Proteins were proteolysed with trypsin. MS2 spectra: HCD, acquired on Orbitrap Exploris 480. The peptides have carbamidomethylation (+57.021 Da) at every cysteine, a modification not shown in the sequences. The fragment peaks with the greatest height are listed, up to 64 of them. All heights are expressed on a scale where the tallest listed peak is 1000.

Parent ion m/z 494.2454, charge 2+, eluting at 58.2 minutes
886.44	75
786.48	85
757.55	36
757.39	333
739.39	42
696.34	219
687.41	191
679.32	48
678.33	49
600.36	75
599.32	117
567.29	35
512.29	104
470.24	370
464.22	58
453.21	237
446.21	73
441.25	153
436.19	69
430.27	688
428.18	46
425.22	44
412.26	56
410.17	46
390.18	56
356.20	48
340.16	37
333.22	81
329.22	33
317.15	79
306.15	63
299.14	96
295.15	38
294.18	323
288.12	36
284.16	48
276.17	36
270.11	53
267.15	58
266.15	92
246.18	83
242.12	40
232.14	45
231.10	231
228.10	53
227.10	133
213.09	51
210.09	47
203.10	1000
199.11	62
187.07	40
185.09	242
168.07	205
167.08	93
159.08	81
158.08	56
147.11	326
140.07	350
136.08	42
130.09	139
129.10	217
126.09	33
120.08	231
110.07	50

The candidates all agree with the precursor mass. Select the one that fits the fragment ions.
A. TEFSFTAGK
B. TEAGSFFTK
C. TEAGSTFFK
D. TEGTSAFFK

D fits best. The matched b and y ions number 4 for A, 4 for B, 6 for C and 9 for D.

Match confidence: high, 99%
Fragment ions: 147.11 [y1+ +K], 294.18 [y2+ +F], 441.25 [y3+ +F], 512.29 [y4+ +A], 599.32 [y5+ +S], 757.39 [y7+ +GT], 886.44 [y8+ +E], 231.10 [b2+ +TE], 288.12 [b3+ +G], 129.10 [y1-H2O+], 130.09 [y1-NH3+], 276.17 [y2-H2O+], 739.39 [y7-H2O+], 213.09 [b2-H2O+], 270.11 [b3-H2O+], 203.10 [a2+], 306.15 [int(SAF)], 317.15 [int(GTSA)], 120.08 [imm F]